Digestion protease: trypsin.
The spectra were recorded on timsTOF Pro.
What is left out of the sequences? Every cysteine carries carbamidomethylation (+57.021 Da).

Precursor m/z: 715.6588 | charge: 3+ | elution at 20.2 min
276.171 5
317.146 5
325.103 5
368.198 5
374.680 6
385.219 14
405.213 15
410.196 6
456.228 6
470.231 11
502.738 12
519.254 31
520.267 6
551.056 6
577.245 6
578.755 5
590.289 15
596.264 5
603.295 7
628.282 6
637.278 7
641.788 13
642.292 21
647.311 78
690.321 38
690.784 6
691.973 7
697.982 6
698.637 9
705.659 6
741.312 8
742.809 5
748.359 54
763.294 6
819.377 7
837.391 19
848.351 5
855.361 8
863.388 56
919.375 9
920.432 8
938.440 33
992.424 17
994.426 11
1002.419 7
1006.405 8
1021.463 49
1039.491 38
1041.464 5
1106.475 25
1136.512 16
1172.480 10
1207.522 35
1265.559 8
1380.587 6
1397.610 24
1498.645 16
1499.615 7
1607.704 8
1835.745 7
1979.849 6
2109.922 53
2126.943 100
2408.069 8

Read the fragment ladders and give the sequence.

From precursor m/z 715.6588 and charge 3+, the neutral mass comes to 2143.955 Da.

y series, read from the C-terminus, beginning at water plus a proton (19.018):
y2 276.171: +257.153 = a gap that could be E + K, or R + T
y3 405.213: +129.042 = E
y4 519.254: +114.041 = N
y5 590.289: +71.035 = A
y6 647.311: +57.022 = G
y7 748.359: +101.048 = T
y8 863.388: +115.029 = D
y9 992.424: +129.036 = E
y10 1106.475: +114.051 = N
y11 1207.522: +101.047 = T
Last y -> MH+ (whole peptide): 937.44 = a stretch that the mass alone does not identify

Series: b; read from: N-terminus; start: a proton (1.007):
b? 385.219: +384.212 = a stretch that the mass alone does not identify
b? 603.295: +218.076 = a gap that could be A + M(+15.99), or M + S
b? 690.321: +87.026 = S
b? 837.391: +147.070 = F
b? 938.440: +101.049 = T
b? 1039.491: +101.051 = T
b? 1397.610: +358.119 = a stretch that the mass alone does not identify
b? 1498.645: +101.035 = T

Reading, N- to C-terminus: [gap 384.212][gap 218.076]SFTTNEDTGANE[gap 257.153] (unresolved stretches are given as masses).

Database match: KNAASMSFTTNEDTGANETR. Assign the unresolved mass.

KNAA accounts for the 384.212 gap (calc. 384.212).
SM accounts for the 218.076 gap (calc. 218.073).
TR accounts for the 257.153 gap (calc. 257.149).
Whole peptide: calculated 2143.944 Da, measured 2143.955.

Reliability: 99%
Fragment annotation: 276.17 [y2], 405.21 [y3], 519.25 [y4], 590.29 [y5], 647.31 [y6], 748.36 [y7], 374.68 [y7^2], 863.39 [y8], 992.42 [y9], 1106.48 [y10], 1207.52 [y11], 385.22 [b4], 603.30 [b6], 690.32 [b7], 837.39 [b8], 938.44 [b9], 1039.49 [b10], 641.79 [b12^2], 1397.61 [b13], 1498.65 [b14], 368.20 [b4-NH3], 819.38 [b8-H2O], 410.20 [b8-H2O^2], 920.43 [b9-H2O], 1021.46 [b10-H2O], 1136.51 [b11-NH3], 1265.56 [b12-NH3], 1380.59 [b13-NH3], 690.78 [b13-NH3^2], 741.31 [b14-NH3^2], 317.15 [int. TTN]